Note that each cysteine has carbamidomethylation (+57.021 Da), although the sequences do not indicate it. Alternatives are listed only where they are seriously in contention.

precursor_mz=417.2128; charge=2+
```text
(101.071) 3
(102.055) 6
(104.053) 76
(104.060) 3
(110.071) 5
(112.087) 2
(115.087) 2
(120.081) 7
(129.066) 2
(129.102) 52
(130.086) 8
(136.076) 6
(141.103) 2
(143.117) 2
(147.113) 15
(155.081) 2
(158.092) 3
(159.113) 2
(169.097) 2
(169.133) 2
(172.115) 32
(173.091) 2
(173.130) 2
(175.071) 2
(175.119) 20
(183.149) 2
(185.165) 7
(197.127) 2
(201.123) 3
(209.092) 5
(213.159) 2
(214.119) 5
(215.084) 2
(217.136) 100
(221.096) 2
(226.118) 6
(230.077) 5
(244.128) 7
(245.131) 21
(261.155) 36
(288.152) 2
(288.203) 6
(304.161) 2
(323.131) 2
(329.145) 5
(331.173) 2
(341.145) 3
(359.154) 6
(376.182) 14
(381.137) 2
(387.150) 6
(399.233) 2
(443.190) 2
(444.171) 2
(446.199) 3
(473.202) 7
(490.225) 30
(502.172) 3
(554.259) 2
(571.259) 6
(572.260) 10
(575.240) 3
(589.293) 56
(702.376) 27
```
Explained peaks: y1 +K at 147.113, y2 +N at 261.155, y3 +D at 376.182, y4 +N at 490.225, y5 +V at 589.293, y6 +L at 702.376, b2 +ML at 245.131, y1-18 at 129.102, y1-17 at 130.086, y2-17 at 244.128, y3-17 at 359.154, y4-17 at 473.202, a2 at 217.136, int LV-28 at 185.165, int LV at 213.159, int VN at 214.119, int ND at 230.077, int VND at 329.145, int VNDN at 443.190, imm M at 104.053
Best candidate: MLVNDNK - 99%
Mods: none
Source protein: EF-hand domain-containing protein 1 (EFHC1, Q5JVL4)
Position in protein: 412-418
Organism: Homo sapiens
Measured neutral mass: 832.411 Da
Residues whose order the peaks leave open: none

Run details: The biological material was derived from Homo sapiens. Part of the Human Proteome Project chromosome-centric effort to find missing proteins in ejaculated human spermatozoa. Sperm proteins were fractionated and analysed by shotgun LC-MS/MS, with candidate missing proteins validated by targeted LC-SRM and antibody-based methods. Experimental condition: material: ejaculated spermatozoa. Proteolysis was carried out with trypsin. Peptide fragmentation: HCD.